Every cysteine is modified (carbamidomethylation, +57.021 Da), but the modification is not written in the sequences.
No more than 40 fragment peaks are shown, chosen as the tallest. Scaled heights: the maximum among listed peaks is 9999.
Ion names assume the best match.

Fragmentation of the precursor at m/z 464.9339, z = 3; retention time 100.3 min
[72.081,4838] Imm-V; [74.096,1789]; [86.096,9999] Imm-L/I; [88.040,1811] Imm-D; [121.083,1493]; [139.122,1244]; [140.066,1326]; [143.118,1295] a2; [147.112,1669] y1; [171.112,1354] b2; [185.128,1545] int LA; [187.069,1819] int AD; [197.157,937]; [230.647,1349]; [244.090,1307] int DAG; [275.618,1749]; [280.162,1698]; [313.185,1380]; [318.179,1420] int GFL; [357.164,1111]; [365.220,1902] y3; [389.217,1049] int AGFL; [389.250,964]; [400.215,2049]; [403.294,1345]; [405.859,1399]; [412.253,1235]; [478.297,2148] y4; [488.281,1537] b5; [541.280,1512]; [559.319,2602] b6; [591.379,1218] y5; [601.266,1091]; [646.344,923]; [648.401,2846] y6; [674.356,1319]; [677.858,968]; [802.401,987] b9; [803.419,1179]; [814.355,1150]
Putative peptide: VAGFLADAGILAFK
How sure: very high, 99%
Chemical formula: C67H105N15O17 | Monoisotopic mass: 1391.7813 Da | Mass error: -1.0 ppm | Intensity explained: 59% | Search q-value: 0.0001 | Stretches of unproven order: V1-A2, G3-L5, D7-A8, A12-F13

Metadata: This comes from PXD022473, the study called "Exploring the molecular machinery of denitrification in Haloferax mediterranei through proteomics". Origin (species): Haloferax mediterranei ATCC 33500. Membrane pellet solubilised with Triton X-100, enriched by DEAE-Sepharose then Q-Sepharose; TCA precipitation, reduction, alkylation, trypsin in-solution digestion, C18 desalting; Agilent 1290 LC with AdvanceBio peptide mapping column, 6550 QTOF, positive ESI, Auto MS/MS top 20. Recorded for this sample: strain: R-4 (ATCC 33500); material: membrane fraction (detergent micelles); genotype: wild type; treatment: anaerobic with 50 mM nitrate (denitrifying); time: 6 days anaerobic incubation; medium: 20% salt water with 0.5% yeast extract; extract: Triton X-100 solubilised membrane proteins; method: reversed-phase peptide LC, positive ESI QTOF, Auto MS/MS. The proteins had been digested by trypsin. Fragmented using CID.